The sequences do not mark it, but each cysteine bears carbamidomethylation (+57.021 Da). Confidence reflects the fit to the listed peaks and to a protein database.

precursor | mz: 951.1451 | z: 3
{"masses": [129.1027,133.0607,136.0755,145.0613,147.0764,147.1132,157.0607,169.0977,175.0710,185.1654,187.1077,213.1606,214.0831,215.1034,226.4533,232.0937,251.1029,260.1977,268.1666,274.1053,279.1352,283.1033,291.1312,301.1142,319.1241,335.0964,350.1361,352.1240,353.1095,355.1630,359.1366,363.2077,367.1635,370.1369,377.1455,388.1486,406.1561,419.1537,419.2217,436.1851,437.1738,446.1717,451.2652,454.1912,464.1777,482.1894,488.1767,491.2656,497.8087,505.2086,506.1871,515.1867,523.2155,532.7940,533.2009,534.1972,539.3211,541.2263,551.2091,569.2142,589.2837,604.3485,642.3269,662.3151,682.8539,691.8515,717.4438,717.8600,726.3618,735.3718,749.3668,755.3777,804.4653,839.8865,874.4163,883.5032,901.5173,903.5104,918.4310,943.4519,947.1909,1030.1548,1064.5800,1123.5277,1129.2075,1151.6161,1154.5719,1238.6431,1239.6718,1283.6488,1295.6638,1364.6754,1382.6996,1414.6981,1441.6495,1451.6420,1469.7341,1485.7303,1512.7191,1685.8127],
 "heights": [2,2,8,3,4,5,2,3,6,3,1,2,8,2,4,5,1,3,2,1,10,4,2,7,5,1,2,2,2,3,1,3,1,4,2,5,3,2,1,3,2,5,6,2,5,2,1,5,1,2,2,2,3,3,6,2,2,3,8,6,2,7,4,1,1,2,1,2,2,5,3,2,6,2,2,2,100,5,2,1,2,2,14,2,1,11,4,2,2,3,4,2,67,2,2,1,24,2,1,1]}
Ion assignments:
1283.6488  y12
1295.6638  b14
1382.6996  b15
1469.7341  b16
Call: AAPPIGVDALDSSTSSVEAPSQPQLM[+15.9949]PGL - 20%; alternatively LTAFEHHEIFSYPEIYFLGPNAKK - 10%
More than one sequence is compatible with the scan.

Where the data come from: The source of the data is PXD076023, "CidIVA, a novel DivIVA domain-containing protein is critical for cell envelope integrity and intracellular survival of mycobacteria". Experimental condition: organism: Mycobacterium smegmatis; material: cell lysate immunoprecipitate; treatment: anti-FLAG pull-down; time: 12 h growth. The digesting enzyme was trypsin. Run on orbitrap, fragmented with HCD.